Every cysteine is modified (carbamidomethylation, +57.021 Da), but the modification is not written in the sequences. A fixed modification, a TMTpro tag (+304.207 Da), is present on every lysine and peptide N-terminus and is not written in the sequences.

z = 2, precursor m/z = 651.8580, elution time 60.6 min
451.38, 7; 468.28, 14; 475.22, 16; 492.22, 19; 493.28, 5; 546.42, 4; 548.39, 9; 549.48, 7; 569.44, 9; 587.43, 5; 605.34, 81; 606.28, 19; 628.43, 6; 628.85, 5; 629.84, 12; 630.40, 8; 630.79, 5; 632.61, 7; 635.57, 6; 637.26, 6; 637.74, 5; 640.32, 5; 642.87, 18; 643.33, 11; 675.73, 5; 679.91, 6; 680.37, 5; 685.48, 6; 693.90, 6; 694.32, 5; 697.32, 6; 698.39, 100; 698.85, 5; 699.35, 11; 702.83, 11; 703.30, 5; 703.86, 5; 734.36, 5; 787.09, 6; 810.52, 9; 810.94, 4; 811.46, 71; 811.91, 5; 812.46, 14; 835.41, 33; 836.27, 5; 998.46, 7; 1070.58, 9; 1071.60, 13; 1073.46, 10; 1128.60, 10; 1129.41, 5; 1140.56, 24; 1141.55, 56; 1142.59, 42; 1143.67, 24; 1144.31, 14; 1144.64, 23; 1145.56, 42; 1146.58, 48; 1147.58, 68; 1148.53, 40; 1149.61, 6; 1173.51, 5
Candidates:
1. YTELPYGR (confidence 99%)
Modifications: only the fixed ones
Molecular formula: C54[13C]7H92N12[15N]2O17
Calculated monoisotopic mass: 1301.6940 Da
Backbone bonds with an ion: 6 of 7
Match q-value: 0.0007
Neutral mass: 1301.701 Da
Residues whose order the peaks leave open: P5-Y6
Ions assigned: b1 (468.28) | y4-17 (475.22) | y4 (492.22) | y4 13C (493.28) | b2 (569.44) | y5 (605.34) | y5 13C (606.28) | prec-18(2+) (642.87) | b3-18 (680.37) | b3 (698.39) | y6 (734.36) | b4 (811.46) | y7 (835.41) | y7 13C (836.27) | b6 (1071.60) | b7 (1128.60) | b7 13C (1129.41)

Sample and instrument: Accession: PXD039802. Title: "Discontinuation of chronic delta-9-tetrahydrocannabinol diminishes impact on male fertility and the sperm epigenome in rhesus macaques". Organism(s): Macaca mulatta. Conditions of this sample: run type: fraction series; material: seminal fluid; mixed conditions: pre-THC, moderate THC, heavy THC and post-discontinuation samples plus pooled reference. Peptides were produced with trypsin as the protease. Instrument used: Orbitrap Fusion. Fragment tolerance: 0.5 m/z.